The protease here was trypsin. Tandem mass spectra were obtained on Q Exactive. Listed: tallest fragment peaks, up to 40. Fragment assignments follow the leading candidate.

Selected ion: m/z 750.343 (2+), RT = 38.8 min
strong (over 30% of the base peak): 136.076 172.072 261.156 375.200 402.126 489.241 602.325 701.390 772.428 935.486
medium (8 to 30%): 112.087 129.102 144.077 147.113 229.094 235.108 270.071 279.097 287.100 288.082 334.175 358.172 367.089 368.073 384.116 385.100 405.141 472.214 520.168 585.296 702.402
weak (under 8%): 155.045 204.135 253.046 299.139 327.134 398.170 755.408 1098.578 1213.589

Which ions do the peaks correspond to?
147.11: y(1) +K
204.14: y(2) +G
261.16: y(3) +G
375.20: y(4) +N
489.24: y(5) +N
602.33: y(6) +I
701.39: y(7) +V
772.43: y(8) +A
935.49: y(9) +Y
1213.59: y(11) +DY
172.07: b(2) +NG
287.10: b(3) +D
402.13: b(4) +D
129.10: y(1)-H2O
358.17: y(4)-NH3
472.21: y(5)-NH3
585.30: y(6)-NH3
755.41: y(8)-NH3
155.05: b(2)-NH3
270.07: b(3)-NH3
384.12: b(4)-H2O
385.10: b(4)-NH3
144.08: a(2)
229.09: int NN
235.11: int YA
279.10: int DY
288.08: int GDD
299.14: int YY-CO
327.13: int YY
334.18: int YAV
398.17: int YYA
136.08: immonium Y

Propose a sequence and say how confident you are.
NGDDYYAVINNGGK
Estimated probability: 99%

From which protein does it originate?
Antigen p83/100 (TPE_2735, S5ZR96, Treponema pedis), residues 496 to 509.

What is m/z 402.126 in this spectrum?
The ion at m/z 402.126 is b(4), corresponding to the first 4 residues (NGDD), charge 1+.

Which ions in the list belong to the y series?
y1, y2, y3, y4, y5, y6, y7, y8, y9 and y11.